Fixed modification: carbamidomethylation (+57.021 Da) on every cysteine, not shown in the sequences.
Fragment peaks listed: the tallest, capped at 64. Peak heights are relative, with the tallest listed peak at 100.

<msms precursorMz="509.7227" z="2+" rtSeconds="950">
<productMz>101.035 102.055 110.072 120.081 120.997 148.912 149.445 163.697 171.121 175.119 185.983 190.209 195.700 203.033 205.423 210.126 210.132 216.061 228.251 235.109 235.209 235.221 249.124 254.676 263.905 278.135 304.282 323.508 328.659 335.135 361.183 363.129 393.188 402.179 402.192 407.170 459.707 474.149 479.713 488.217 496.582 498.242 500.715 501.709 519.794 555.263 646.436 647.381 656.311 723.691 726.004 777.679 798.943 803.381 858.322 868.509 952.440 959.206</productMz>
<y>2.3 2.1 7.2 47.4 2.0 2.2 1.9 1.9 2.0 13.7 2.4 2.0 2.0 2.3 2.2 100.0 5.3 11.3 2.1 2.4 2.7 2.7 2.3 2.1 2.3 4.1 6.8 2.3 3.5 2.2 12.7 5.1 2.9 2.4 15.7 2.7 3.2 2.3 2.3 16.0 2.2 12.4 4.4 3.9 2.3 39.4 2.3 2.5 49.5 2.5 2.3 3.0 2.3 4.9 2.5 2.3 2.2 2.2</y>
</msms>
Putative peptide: [+43.0058]-GDFTGHGER (99%)
Formula: C41H59N15O16
Explained intensity: 54%
Protein: Transcription factor 20 (TCF20, Q9UGU0)
Position in protein: 734-742
Organism: Homo sapiens
Measured neutral mass: 1017.431 Da
Order taken from the database: G7-E8
Peak annotations:
175.119	y1
361.183	y3
498.242	y4
555.263	y5
278.135	y5 2+
656.311	y6
328.659	y6 2+
803.381	y7
402.192	y7 2+
459.707	y8 2+
101.035	b1
216.061	b2
363.129	b3
393.188	y7-H2O 2+
335.135	a3
500.715	p-H2O 2+
249.124	internal FT
102.055	immonium E
110.072	immonium H
120.081	immonium F

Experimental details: Taxon: Homo sapiens. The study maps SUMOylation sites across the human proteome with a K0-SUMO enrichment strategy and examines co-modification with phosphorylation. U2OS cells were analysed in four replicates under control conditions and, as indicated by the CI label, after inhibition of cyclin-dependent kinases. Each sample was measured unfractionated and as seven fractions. Experimental condition: strain: U2OS; material: cells; extract: SUMO-modified peptides enriched; method: Q Exactive HF, fractionated; fraction: fraction 0. Digested with trypsin. MS2 fragmentation method: HCD.